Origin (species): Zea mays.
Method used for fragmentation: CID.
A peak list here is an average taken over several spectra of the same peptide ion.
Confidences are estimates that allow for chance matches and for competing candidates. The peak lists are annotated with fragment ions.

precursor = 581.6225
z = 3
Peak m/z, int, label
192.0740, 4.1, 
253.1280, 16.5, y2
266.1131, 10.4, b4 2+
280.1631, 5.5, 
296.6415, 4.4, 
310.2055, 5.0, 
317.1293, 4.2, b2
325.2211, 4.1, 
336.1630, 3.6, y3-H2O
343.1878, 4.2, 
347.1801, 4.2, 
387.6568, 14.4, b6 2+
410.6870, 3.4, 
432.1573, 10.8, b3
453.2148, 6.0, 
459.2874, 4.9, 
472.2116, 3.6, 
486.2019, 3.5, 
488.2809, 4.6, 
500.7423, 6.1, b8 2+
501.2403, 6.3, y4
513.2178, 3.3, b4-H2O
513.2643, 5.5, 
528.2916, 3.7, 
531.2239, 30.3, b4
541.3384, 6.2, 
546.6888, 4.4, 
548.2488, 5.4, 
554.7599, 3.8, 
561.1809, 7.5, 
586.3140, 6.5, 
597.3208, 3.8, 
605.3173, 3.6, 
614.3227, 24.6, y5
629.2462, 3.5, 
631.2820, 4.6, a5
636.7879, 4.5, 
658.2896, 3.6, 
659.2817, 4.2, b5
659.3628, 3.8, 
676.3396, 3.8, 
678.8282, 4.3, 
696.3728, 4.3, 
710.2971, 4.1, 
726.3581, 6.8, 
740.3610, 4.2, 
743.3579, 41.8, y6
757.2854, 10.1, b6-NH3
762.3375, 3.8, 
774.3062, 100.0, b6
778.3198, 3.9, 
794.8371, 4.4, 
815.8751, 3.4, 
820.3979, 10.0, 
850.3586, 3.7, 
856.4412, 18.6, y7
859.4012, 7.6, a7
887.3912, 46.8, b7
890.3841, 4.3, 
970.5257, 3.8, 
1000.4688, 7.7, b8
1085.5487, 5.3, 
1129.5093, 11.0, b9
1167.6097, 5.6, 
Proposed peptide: RC(+57.02)DVQDLLELFTPH
How sure: very strong, 99%
Competing matches: none
Modifications: carbamidomethylation on C2
Chemical formula: C76H119N21O24S
Cleavages seen: 10 of 13
Stretches of unproven order: R1-C2, F11-T12, P13-H14